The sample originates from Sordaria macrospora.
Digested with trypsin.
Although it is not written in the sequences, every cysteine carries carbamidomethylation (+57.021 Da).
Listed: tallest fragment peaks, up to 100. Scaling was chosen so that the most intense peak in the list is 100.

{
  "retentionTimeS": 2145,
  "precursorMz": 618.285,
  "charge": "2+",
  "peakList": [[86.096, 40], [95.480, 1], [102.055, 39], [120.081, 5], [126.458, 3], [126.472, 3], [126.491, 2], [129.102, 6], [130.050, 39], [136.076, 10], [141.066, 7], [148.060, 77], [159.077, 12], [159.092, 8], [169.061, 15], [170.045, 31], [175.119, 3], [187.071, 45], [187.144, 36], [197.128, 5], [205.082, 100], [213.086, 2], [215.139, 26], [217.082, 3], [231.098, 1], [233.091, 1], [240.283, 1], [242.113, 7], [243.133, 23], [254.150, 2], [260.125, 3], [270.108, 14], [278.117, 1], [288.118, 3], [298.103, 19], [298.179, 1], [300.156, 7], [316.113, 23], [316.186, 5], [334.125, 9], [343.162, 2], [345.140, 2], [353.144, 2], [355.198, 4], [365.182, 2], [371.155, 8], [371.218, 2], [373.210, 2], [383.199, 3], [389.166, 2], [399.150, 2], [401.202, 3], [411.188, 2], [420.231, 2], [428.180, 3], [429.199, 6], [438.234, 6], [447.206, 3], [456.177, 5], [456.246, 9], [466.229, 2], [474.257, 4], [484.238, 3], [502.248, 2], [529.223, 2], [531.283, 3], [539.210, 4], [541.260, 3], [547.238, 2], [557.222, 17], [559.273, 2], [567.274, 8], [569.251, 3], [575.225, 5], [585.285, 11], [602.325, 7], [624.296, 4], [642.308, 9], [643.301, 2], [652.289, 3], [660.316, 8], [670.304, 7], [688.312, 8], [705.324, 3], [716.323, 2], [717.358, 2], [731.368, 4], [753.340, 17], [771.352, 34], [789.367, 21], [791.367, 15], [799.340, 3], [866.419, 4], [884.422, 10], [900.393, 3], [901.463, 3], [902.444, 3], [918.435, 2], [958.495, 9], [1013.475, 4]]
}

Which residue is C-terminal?
Glutamate, written E.

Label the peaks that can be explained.
148.060 → y1 +E
205.082 → y2 +G
334.125 → y3 +E
447.206 → y4 +I
215.139 → b2 +TL
316.186 → b3 +T
373.210 → b4 +G
474.257 → b5 +T
660.316 → b7 +EG
789.367 → b8 +E
902.444 → b9 +I
130.050 → y1-H2O
187.071 → y2-H2O
316.113 → y3-H2O
429.199 → y4-H2O
197.128 → b2-H2O
298.179 → b3-H2O
355.198 → b4-H2O
456.246 → b5-H2O
585.285 → b6-H2O
642.308 → b7-H2O
771.352 → b8-H2O
1013.475 → b10-H2O
187.144 → a2
141.066 → int TG-H2O
159.077 → int TG
213.086 → int TE-H2O
231.098 → int TE
242.113 → int TGT-H2O
243.133 → int EI
260.125 → int TGT
270.108 → int GTE-H2O
288.118 → int GTE
300.156 → int GEI
345.140 → int GTEG
389.166 → int TGTE
86.096 → L/I immonium
102.055 → E immonium

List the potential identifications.
TLTGTEGEIEGE (near certain)

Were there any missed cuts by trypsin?
There are none.

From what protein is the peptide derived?
Autophagy-related protein 27 (SMACR_07783, A0A8S8ZI10), residues 182 to 193.